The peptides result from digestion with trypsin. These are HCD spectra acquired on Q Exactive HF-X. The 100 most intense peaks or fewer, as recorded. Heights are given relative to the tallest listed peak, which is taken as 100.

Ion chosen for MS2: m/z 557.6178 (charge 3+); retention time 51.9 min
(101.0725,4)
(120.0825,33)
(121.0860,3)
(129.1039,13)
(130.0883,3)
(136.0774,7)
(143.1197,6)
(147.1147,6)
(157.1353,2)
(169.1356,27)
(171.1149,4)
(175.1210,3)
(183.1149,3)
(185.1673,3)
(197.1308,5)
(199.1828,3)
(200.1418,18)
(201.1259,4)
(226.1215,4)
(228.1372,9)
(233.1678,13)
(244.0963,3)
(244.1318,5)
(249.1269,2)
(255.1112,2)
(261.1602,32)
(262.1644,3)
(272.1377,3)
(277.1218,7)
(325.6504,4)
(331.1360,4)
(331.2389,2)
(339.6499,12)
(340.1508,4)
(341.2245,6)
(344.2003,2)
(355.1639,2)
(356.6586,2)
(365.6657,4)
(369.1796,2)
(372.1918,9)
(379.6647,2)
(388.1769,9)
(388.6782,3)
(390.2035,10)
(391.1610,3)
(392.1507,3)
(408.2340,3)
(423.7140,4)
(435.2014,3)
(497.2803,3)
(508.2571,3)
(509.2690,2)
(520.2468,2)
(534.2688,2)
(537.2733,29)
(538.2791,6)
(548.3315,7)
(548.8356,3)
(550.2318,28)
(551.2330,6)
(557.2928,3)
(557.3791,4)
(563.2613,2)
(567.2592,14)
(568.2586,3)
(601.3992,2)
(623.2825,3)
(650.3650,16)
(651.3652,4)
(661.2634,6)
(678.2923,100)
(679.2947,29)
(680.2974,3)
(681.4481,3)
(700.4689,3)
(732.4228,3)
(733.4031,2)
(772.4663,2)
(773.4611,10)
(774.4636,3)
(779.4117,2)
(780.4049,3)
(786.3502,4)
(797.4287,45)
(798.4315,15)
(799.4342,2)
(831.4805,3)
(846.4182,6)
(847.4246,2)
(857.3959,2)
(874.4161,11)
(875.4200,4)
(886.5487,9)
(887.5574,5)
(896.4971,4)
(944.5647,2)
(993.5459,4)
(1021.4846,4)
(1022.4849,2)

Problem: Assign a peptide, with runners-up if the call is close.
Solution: DRYDQPVFLFENK
Posterior probability: 0.99

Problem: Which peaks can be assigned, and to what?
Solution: {"147.1147": "y1+", "261.1602": "y2+", "390.2035": "y3+", "537.2733": "y4+", "650.3650": "y5+", "797.4287": "y6+", "896.4971": "y7+", "993.5459": "y8+", "497.2803": "y8++", "272.1377": "b2+", "435.2014": "b3+", "550.2318": "b4+", "678.2923": "b5+", "339.6499": "b5++", "388.1769": "b6++", "874.4161": "b7+", "1021.4846": "b8+", "129.1039": "y1-H2O+", "130.0883": "y1-NH3+", "244.1318": "y2-NH3+", "372.1918": "y3-H2O+", "520.2468": "y4-NH3+", "779.4117": "y6-H2O+", "780.4049": "y6-NH3+", "255.1112": "b2-NH3+", "661.2634": "b5-NH3+", "331.1360": "b5-NH3++", "379.6647": "b6-NH3++", "857.3959": "b7-NH3+", "846.4182": "a7+", "169.1356": "internal PV-CO", "197.1308": "internal PV", "226.1215": "internal QP", "244.0963": "internal DQ", "249.1269": "internal FE-CO", "277.1218": "internal FE", "344.2003": "internal PVF", "408.2340": "internal FLF", "563.2613": "internal RYDQ", "733.4031": "internal PVFLFE", "101.0725": "immonium Q", "120.0825": "immonium F", "136.0774": "immonium Y", "121.0860": "immonium F M+1", "262.1644": "y2+ M+1", "340.1508": "b5++ M+1", "388.6782": "b6++ M+1", "538.2791": "y4+ M+1", "551.2330": "b4+ M+1", "651.3652": "y5+ M+1", "679.2947": "b5+ M+1", "680.2974": "b5+ M+2", "798.4315": "y6+ M+1", "799.4342": "y6+ M+2", "847.4246": "a7+ M+1", "875.4200": "b7+ M+1", "1022.4849": "b8+ M+1"}